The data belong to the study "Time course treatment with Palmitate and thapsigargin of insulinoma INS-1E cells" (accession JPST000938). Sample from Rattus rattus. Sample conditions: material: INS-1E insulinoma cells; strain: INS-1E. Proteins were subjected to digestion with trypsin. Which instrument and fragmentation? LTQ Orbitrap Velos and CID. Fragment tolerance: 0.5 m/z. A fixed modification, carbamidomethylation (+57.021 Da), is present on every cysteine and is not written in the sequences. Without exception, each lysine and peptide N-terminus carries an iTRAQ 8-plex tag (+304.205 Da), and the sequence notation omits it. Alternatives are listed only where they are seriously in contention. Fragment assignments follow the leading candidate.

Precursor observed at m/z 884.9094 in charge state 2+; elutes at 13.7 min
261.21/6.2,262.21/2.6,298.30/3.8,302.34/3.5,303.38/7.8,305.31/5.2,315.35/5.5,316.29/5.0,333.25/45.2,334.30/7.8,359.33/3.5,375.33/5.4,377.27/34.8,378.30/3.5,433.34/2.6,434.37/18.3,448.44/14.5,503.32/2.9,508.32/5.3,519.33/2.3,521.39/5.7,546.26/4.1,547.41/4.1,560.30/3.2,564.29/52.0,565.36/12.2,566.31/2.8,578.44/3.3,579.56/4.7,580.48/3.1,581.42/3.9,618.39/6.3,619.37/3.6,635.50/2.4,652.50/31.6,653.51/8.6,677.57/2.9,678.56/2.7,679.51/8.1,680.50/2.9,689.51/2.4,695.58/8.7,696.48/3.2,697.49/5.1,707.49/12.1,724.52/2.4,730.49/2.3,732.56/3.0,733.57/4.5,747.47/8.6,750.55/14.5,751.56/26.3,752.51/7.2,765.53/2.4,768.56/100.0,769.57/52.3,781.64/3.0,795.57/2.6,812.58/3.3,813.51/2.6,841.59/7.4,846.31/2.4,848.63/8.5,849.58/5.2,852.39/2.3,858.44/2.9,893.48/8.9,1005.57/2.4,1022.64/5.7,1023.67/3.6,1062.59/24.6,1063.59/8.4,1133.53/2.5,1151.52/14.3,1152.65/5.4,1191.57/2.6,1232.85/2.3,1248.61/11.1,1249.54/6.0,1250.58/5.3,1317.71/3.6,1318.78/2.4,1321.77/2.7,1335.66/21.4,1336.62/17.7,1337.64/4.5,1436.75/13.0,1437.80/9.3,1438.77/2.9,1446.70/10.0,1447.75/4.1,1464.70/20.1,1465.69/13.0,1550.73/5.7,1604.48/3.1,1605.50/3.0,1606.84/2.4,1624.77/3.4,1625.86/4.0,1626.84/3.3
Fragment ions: 333.25 -> y3 +SAR, 448.44 -> y4 +D, 519.33 -> y5 +A, 618.39 -> y6 +V, 747.47 -> y7 +E, 1005.57 -> y9 +EE, 1062.59 -> y10 +G, 1191.57 -> y11 +E, 1248.61 -> y12 +G, 1335.66 -> y13 +S, 434.37 -> b1 +E, 521.39 -> b2 +S, 578.44 -> b3 +G, 707.49 -> b4 +E, 893.48 -> b6 +GE, 1022.64 -> b7 +E, 1151.52 -> b8 +E, 1321.77 -> b10 +VA, 1436.75 -> b11 +D, 315.35 -> y3-H2O, 730.49 -> y7-NH3, 858.44 -> y8-H2O, 1317.71 -> y13-H2O, 560.30 -> b3-H2O, 689.51 -> b4-H2O, 1133.53 -> b8-H2O, 679.51 -> a4, 1023.67 -> b7 M+1, 1063.59 -> y10 M+1, 1152.65 -> b8 M+1, 1249.54 -> y12 M+1, 1318.78 -> y13-H2O M+1, 1336.62 -> y13 M+1, 1437.80 -> b11 M+1
Sequence: ESGEGEEEVADSAR
Reliability: secure
Elemental formula: C63[13C]7H113N20[15N]O32
Share of listed intensity explained: 34%
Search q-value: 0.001
Source protein: Leucine rich repeat containing 47 (Lrrc47, F1LT49)
Position in protein: 312-325
Measured neutral mass: 1767.804 Da